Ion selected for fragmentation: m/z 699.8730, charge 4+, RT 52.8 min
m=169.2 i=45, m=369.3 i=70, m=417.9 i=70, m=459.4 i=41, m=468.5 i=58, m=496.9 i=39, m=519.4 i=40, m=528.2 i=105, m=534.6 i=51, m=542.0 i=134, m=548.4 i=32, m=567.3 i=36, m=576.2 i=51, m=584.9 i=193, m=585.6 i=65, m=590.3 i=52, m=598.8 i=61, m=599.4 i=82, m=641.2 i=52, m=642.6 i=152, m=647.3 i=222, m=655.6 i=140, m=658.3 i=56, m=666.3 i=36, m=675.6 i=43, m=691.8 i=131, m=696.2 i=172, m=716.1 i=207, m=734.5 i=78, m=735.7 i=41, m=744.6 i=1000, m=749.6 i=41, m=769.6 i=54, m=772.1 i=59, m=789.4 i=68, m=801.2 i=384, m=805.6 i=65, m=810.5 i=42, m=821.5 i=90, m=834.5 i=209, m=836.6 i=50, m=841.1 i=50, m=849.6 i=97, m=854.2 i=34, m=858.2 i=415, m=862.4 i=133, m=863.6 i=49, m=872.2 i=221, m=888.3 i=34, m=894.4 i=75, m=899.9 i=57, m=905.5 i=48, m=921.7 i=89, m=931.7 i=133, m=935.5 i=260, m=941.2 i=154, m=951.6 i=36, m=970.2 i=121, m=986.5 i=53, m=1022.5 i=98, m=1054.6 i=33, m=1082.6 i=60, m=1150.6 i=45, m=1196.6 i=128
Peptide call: VLRPPGGGSNFNLGFDLPKEQQGGRR 99%
PTMs: none; Molecular formula: C122H194N40O36; Error: +1.8 ppm; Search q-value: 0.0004; Organism: Pogona vitticeps; Neutral mass: 2795.463 Da
Interpreted peaks: b3 = 369.3, b10^2 = 468.5, b11^2 = 542.0, y10^2 = 584.9, b12^2 = 598.8, y11^2 = 642.6, b13^2 = 655.6, y12^2 = 716.1, b8 = 734.5, b8 M+1 = 735.7, y13^2 = 744.6, y14^2 = 801.2, b9 = 821.5, y15^2 = 858.2, y24^3 or b17-H2O^2 = 862.4, y16^2 = 931.7, b10 = 935.5, b11 = 1082.6, y10-H2O = 1150.6, b12 = 1196.6

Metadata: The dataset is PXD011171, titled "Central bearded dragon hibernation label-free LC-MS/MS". The sample was obtained from Pogona vitticeps. The digesting enzyme was trypsin. Data were collected on Orbitrap Fusion Lumos. MS2 resolution: low (0.5 m/z tolerance).